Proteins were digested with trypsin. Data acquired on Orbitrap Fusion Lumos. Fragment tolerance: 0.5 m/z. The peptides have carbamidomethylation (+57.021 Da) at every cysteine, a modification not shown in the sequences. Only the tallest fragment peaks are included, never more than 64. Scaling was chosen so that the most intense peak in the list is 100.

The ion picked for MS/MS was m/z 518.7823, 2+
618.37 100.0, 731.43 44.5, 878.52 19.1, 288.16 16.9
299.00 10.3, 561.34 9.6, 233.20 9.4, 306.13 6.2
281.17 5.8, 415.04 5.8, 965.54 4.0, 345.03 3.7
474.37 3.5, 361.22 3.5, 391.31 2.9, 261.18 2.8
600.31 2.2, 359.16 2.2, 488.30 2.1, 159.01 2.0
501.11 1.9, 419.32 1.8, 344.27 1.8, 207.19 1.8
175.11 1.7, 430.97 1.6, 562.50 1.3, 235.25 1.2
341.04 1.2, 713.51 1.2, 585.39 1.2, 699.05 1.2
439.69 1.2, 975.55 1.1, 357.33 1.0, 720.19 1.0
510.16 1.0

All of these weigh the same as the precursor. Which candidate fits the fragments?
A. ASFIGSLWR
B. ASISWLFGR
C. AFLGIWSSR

A, peptide ASFIGSLWR. b and y ions that find a matching peak: 13 for A, 6 for B and 2 for C.

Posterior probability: 0.99
Annotated peaks:
* 175.11 = y1
* 281.17 = y4(2+)
* 288.16 = b3-H2O
* 306.13 = b3
* 361.22 = y2
* 391.31 = a4
* 474.37 = y3
* 561.34 = y4
* 562.50 = y4+i
* 600.31 = y5-H2O
* 618.37 = y5
* 731.43 = y6
* 878.52 = y7
* 965.54 = y8